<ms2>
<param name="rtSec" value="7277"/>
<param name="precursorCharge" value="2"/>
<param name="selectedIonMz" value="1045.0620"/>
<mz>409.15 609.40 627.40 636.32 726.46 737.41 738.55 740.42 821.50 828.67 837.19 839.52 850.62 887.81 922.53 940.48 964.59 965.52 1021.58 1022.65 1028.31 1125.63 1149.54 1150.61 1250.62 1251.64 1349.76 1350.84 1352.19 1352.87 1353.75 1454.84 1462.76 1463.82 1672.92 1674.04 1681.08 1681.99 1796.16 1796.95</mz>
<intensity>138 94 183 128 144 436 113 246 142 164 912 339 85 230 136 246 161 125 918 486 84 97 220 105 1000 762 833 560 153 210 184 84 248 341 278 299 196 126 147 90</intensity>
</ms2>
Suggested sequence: SDITPIIVTQGNITNLDFK (99%)
Mods: none
Mass error: -0.4 ppm
Intensity explained: 89%
Bonds covered: 12 of 18
Source protein: PTS system glucose-specific EIICBA component (ptsG, A6QDH3)
Residues: 646-664
Neutral mass: 2088.109 Da
Residues the ladder does not order: S1-I3, P5-I6, N15-L16, D17-K19
Peak annotations: 409.15 y3, 609.40 b6-H2O, 627.40 b6, 636.32 y5, 737.41 y6, 738.55 y6 isotope, 740.42 b7, 821.50 b8-H2O, 837.19 y15^2, 839.52 b8, 850.62 y7, 887.81 y16^2, 922.53 b9-H2O, 940.48 b9, 964.59 y8, 965.52 y8 isotope, 1021.58 y9, 1022.65 y9 isotope, 1125.63 b11, 1149.54 y10, 1150.61 y10 isotope, 1250.62 y11, 1251.64 y11 isotope, 1349.76 y12, 1350.84 y12 isotope, 1352.87 b13, 1353.75 b13 isotope, 1462.76 y13, 1672.92 y15, 1674.04 y15 isotope, 1681.08 b16, 1681.99 b16 isotope

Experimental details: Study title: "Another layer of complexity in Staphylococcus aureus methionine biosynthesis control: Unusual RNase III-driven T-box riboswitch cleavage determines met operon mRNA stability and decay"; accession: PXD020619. Derived from Staphylococcus aureus subsp. aureus str. Newman. Conditions of this sample: strain: Newman; material: cells; medium: chemically defined medium without methionine; treatment: methionine addition after methionine deprivation; dose: 10 mM methionine; time: 240 min after methionine addition; method: Orbitrap Elite, label-free. Peptides were produced with trypsin as the protease. Fragmentation: CID. MS2 resolution: low (0.5 m/z tolerance).